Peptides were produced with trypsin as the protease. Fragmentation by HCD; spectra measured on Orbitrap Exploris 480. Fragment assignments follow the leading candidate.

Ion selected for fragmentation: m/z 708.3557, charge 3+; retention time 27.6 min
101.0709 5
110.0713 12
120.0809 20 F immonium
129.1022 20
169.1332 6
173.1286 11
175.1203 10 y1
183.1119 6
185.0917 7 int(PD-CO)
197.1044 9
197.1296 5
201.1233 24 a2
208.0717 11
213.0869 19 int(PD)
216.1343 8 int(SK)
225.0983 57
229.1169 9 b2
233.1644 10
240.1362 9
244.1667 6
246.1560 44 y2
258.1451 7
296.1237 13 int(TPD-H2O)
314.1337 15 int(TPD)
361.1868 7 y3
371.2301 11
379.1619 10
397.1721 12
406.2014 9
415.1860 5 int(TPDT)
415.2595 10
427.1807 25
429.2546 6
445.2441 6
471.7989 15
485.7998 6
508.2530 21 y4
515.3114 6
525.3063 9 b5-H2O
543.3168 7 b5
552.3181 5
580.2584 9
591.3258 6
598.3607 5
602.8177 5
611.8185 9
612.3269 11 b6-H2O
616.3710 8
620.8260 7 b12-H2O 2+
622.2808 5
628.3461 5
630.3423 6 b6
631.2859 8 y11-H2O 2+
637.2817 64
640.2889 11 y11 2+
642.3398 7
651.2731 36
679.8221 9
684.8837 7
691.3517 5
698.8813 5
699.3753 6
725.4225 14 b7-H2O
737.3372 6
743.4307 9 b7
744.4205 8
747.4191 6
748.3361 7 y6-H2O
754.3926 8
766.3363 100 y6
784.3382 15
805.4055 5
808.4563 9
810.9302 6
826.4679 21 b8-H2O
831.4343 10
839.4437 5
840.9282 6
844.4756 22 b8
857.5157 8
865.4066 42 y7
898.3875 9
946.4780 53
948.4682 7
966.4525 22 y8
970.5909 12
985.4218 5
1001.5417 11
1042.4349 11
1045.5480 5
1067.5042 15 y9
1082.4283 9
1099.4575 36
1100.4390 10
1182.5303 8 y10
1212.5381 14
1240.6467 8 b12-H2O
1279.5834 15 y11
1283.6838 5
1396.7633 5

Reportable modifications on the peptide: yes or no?
No, there is none to report.

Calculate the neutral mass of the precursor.
2122.045 Da, where the mass equals 3 times (m/z − 1.00728).

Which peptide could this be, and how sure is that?
EVSKVSITPDTTVEEFDAR
Chance of being right: 0.99
Lower-ranked matches: nothing close
Probable co-eluting peptide: ASVLVPVMTTGANR/2 at m/z 708.39, with b3 258.1451, b4 371.2301, y9 946.4780, y10 1045.5480